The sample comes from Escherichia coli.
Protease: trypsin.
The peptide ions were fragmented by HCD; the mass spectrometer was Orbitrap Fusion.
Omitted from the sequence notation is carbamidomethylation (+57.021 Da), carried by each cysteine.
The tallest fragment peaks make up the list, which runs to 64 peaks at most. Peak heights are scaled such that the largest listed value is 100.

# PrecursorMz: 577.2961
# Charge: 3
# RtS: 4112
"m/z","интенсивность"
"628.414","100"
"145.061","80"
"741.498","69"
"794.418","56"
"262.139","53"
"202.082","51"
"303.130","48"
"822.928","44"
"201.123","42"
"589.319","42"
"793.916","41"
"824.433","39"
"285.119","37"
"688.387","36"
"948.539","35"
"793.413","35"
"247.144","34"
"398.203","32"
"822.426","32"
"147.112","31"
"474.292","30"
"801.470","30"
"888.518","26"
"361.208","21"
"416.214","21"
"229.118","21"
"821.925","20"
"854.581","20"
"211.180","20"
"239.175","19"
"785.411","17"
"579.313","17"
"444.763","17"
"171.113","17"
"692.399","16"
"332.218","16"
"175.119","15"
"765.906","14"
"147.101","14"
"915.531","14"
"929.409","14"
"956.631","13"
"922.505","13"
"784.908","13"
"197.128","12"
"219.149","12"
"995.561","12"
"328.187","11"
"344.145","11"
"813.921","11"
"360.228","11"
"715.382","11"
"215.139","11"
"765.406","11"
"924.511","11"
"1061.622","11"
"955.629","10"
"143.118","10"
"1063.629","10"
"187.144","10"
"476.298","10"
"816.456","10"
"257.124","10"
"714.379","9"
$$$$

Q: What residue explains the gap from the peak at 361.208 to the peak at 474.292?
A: Gap: 113.084 | Match: leucine or isoleucine (L/I) | Residue mass: 113.084

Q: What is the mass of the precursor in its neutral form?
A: It is 1728.866 Da, since (m/z − 1.00728) × 3 gives that value.

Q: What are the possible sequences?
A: SGGTDNHLFLVDLVDK
Assignment confidence: near certain, 99%

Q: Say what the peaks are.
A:
b(2) 145.061
y(1) 147.112
b(3) 202.082
y(2) 262.139
b(4)-H2O 285.119
b(4) 303.130
LVD internal 328.187
FLV internal 360.228
y(3) 361.208
y(4) 474.292
y(5) 589.319
y(6) 688.387
y(12)++ 714.379
y(14)++ 793.413
y(14)++ iso1 793.916
y(14)++ iso2 794.418
y(7) 801.470
y(15)++ 821.925
y(15)++ iso1 822.426
y(15)++ iso2 822.928
b(9) 929.409
y(8) 948.539
y(9) 1061.622

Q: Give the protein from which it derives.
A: Serine hydroxymethyltransferase (glyA, Q8XA55), residues 311 to 326.

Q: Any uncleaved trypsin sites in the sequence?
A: No missed cleavages.